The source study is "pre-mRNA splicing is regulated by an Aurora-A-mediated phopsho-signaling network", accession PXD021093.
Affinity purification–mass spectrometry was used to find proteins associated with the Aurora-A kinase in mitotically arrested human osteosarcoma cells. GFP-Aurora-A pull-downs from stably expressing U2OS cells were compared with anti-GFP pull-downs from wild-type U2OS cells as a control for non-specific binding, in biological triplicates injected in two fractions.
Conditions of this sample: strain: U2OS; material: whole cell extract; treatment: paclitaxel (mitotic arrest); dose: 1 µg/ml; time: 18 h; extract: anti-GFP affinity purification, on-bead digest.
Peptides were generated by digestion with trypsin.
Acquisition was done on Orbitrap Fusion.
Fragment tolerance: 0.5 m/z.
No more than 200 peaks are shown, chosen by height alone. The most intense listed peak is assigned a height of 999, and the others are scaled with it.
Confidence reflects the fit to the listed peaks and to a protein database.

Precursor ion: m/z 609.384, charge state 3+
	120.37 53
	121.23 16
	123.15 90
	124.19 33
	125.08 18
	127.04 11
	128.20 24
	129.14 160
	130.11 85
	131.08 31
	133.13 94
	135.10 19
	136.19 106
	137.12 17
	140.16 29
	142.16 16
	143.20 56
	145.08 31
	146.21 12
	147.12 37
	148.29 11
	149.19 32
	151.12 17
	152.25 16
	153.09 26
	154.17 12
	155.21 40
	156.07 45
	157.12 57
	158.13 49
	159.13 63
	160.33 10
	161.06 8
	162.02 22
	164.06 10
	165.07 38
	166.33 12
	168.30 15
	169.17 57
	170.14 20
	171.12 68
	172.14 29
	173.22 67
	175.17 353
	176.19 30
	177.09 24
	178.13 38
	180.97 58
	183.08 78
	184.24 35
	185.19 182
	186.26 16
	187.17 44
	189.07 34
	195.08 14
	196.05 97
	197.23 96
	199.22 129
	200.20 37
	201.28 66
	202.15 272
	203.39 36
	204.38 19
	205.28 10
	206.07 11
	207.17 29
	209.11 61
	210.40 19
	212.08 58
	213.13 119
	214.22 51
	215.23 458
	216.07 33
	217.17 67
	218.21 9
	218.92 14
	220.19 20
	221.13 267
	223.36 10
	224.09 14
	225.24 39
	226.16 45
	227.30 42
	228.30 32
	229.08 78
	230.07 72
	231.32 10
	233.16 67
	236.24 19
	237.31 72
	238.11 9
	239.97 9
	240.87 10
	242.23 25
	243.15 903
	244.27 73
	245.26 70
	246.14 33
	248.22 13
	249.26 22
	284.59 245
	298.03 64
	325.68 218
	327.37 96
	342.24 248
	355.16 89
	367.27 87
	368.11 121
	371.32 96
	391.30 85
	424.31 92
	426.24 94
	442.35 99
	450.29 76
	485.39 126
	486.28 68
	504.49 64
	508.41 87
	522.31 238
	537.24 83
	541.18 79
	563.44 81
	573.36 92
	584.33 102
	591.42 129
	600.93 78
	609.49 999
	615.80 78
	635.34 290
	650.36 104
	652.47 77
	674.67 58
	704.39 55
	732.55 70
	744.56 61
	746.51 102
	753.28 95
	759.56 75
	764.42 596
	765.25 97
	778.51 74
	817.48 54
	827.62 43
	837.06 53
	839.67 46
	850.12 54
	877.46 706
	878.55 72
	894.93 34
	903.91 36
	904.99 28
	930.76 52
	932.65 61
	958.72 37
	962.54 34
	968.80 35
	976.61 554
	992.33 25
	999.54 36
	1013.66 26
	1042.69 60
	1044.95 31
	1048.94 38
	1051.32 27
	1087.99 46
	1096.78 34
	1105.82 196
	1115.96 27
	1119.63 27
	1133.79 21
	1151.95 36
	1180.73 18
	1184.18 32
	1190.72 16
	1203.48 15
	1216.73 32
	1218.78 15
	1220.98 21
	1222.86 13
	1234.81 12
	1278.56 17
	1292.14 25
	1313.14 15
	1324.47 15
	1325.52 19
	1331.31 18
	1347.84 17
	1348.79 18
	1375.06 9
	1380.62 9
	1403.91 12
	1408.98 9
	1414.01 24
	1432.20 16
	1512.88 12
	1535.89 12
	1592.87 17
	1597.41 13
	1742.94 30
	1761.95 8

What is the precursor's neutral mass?
1825.130 Da, obtained as 3 × (m/z − 1.00728).

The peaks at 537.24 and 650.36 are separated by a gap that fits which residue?
It works out to 113.12, which fits leucine or isoleucine (L/I) (residue mass 113.08).

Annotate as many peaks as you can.
y_1 +R at 175.17, y_3 +FK at 450.29, y_4 +S at 537.24, y_5 +L at 650.36, y_5^2 at 325.68, y_13^2 at 764.42, b_8 at 839.67, b_9 +H at 976.61, y_1-H2O at 157.12, y_6-NH3 at 746.51, y_8-H2O^2 at 485.39, b_2-NH3 at 183.08

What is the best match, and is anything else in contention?
AKVLSVLKHSLLSFKR
Estimated probability: 0.90

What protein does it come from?
Probable ATP-dependent RNA helicase DDX60-like (DDX60L, Q5H9U9), residues 1371 to 1386.

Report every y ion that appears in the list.
y1, y3, y4, y5 and y13.